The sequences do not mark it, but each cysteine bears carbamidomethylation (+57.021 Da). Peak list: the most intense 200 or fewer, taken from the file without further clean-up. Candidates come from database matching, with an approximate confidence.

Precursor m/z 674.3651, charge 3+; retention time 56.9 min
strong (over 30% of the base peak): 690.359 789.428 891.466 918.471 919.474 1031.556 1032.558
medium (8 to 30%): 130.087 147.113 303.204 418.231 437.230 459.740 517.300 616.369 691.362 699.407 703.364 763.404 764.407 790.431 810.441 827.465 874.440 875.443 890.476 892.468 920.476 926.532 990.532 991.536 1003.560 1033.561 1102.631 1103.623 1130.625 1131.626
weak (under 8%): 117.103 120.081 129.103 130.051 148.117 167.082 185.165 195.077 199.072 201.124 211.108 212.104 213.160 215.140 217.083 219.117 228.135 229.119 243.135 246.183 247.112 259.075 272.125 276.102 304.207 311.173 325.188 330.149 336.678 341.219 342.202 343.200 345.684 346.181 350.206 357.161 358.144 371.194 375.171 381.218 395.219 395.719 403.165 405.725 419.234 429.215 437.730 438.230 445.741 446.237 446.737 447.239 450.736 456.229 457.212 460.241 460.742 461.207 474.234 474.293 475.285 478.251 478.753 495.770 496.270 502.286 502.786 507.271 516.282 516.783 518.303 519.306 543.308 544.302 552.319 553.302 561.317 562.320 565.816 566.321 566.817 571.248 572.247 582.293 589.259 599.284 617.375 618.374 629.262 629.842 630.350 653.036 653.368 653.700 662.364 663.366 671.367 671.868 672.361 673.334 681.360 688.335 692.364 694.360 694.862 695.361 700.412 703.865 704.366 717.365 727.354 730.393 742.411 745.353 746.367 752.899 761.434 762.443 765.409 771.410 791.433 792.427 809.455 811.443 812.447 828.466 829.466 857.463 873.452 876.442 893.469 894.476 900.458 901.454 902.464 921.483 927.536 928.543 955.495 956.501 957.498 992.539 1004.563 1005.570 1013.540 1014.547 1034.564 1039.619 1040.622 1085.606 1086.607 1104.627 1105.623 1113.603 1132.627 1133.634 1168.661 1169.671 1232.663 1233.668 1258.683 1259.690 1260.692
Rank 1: RLGFSEVELVQM(+15.99)VVDGVK, 0.99
Mods: oxidation on M12 | Elemental formula: C89H149N23O28S | Intensity explained: 90% | Backbone bonds with an ion: 13 of 17 | Source protein: Creatine kinase B-type (CKB, P12277) | Protein's organism: Homo sapiens | Residues whose order the peaks leave open: R1-S5
Ion assignments: 120.08 Imm-F, 129.10 y1-H2O, 130.09 y1-NH3, 147.11 y1, 148.12 y1+i, 185.17 internal LV-CO, 199.07 internal SE-H2O, 201.12 internal EV-CO, 211.11 internal EV-H2O, 213.16 internal LV, 215.14 internal EL-CO, 217.08 internal SE, 219.12 internal M(+15.99)V-CO, 228.14 internal VQ, 229.12 internal EV, 243.14 internal EL, 246.18 y2, 247.11 internal M(+15.99)V, 272.13 internal VDG, 276.10 internal QM(+15.99), 303.20 y3, 304.21 y3+i, 336.68 b6-H2O²⁺, 341.22 internal LVQ, 342.20 internal VEL, 345.68 b6²⁺, 346.18 internal M(+15.99)VV, 371.19 internal VVDG, 375.17 internal VQM(+15.99), 395.22 b7²⁺, 395.72 b7²⁺+i, 418.23 y4, 419.23 y4+i, 437.23 y8-H2O²⁺, 437.73 y8-H2O²⁺+i, 438.23 y8-H2O²⁺+2i, 446.24 y8²⁺, 446.74 y8²⁺+i, 447.24 y8²⁺+2i, 450.74 b8-H2O²⁺, 459.74 b8²⁺, 460.24 b8²⁺+i, 460.74 b8²⁺+2i, 461.21 internal M(+15.99)VVD, 495.77 y9²⁺, 496.27 y9²⁺+i, 507.27 b9-H2O²⁺, 516.28 b9²⁺, 516.78 b9²⁺+i, 517.30 y5, 518.30 y5+i, 519.31 y5+2i, 543.31 b5-H2O, 561.32 b5, 562.32 b5+i, 565.82 b10²⁺, 566.32 b10²⁺+i, 616.37 y6, 617.38 y6+i, 618.37 y6+2i, 629.84 b11²⁺, 653.04 parent-CH4SO³⁺, 653.37 parent-CH4SO³⁺+i, 653.70 parent-CH4SO³⁺+2i, 662.36 a6, 663.37 a6+i, 690.36 b6, 691.36 b6+i, 692.36 b6+2i, 694.36 b12-H2O²⁺, 694.86 b12-H2O²⁺+i, 695.36 b12-H2O²⁺+2i, 699.41 y7-CH4SO, 700.41 y7-CH4SO+i, 703.36 b12²⁺, 703.87 b12²⁺+i, 704.37 b12²⁺+2i, 752.90 b13²⁺, 761.43 a7, 762.44 a7+i, 763.40 y7, 764.41 y7+i, 765.41 y7+2i, 771.41 b7-H2O, 789.43 b7, 790.43 b7+i, 791.43 b7+2i, 827.47 y8-CH4SO, 828.47 y8-CH4SO+i, 829.47 y8-CH4SO+2i, 873.45 y8-H2O, 874.44 y8-NH3, 875.44 y8-NH3+i, 876.44 y8-NH3+2i, 890.48 a8, 891.47 y8, 892.47 y8+i, 893.47 y8+2i, 894.48 y8+3i, 900.46 b8-H2O, 901.45 b8-H2O+i, 902.46 b8-H2O+2i, 918.47 b8, 919.47 b8+i, 920.48 b8+2i, 921.48 b8+3i, 926.53 y9-CH4SO, 927.54 y9-CH4SO+i, 928.54 y9-CH4SO+2i, 990.53 y9, 991.54 y9+i, 992.54 y9+2i, 1003.56 a9, 1004.56 a9+i, 1005.57 a9+2i, 1013.54 b9-H2O, 1014.55 b9-H2O+i, 1031.56 b9, 1032.56 b9+i, 1033.56 b9+2i, 1034.56 b9+3i, 1039.62 y10-CH4SO, 1040.62 y10-CH4SO+i, 1085.61 y10-H2O, 1102.63 a10, 1103.62 y10, 1104.63 y10+i, 1105.62 y10+2i, 1113.60 b10-NH3, 1130.63 b10, 1131.63 b10+i, 1132.63 b10+2i, 1133.63 b10+3i, 1168.66 y11-CH4SO, 1169.67 y11-CH4SO+i, 1232.66 y11, 1233.67 y11+i, 1258.68 b11, 1259.69 b11+i, 1260.69 b11+2i

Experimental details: Sample source (organism): Homo sapiens. Fragmented using HCD.